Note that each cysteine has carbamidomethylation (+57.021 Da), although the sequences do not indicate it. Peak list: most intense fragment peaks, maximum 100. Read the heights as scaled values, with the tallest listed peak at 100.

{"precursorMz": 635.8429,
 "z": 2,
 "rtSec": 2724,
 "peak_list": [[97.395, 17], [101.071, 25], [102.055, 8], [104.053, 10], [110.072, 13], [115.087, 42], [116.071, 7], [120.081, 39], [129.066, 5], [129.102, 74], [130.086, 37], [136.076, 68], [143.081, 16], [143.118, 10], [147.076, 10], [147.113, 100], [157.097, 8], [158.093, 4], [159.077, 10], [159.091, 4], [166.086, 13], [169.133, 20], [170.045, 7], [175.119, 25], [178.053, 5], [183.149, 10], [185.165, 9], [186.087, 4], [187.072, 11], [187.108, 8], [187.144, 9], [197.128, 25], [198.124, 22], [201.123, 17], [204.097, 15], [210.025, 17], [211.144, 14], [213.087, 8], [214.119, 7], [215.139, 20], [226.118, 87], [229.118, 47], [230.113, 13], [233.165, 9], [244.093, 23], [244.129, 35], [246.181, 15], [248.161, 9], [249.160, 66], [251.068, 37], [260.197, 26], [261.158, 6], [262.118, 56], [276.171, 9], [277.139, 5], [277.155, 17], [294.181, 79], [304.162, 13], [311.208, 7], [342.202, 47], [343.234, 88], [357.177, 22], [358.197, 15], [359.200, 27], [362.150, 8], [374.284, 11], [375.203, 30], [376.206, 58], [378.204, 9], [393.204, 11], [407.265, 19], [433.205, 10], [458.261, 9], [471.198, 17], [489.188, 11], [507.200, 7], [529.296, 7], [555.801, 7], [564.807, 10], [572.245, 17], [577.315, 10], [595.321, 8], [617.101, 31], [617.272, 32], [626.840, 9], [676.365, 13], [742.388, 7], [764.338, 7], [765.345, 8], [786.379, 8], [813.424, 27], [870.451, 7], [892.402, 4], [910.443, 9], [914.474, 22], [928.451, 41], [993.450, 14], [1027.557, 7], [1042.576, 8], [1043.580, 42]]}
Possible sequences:
  AATLTHFADPVK, probability 0.99
Modifications: none; Molecular formula: C58H91N15O17; Monoisotopic mass: 1269.6717 Da; Mass error: -0.4 ppm; Explained intensity: 36%; Cleavages seen: 10 of 11; Stretches of unproven order: none
Fragment annotation: 147.113 [y1+], 246.181 [y2+], 343.234 [y3+], 529.296 [y5+], 676.365 [y6+], 914.474 [y8+], 1027.557 [y9+], 564.807 [y10++], 143.081 [b2+], 244.129 [b3+], 458.261 [b5+], 595.321 [b6+], 742.388 [b7+], 813.424 [b8+], 928.451 [b9+], 129.102 [y1-H2O+], 130.086 [y1-NH3+], 555.801 [y10-H2O++], 226.118 [b3-H2O+], 577.315 [b6-H2O+], 910.443 [b9-H2O+], 115.087 [a2+], 626.840 [prec-H2O++], 471.198 [internal-HFAD], 110.072 [imm. H], 120.081 [imm. F]

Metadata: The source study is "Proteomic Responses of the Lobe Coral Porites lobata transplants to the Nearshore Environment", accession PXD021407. The biological source of the sample is Porites lobata. Reciprocal transplant experiment with lobe coral colonies from a polluted nearshore site and a less polluted offshore site, testing whether the populations are locally adapted. Fragments of three colonies per population were back- or cross-transplanted for 30 days (4 origin-by-site treatments) and the coral host proteome was compared. Coral host S9 fraction in 6 M urea, centrifuged to remove zooxanthellae; reduced, alkylated, trypsin-digested; nanoLC C18 (5-35% acetonitrile, 90 min) on Q Exactive, top-20 DDA, triplicate injections, QC every 5th injection. The sample: material: coral fragment; extract: host S9 post-mitochondrial protein fraction, tryptic digest. Digest: trypsin. Tandem mass spectra were obtained on Q Exactive by means of HCD fragmentation.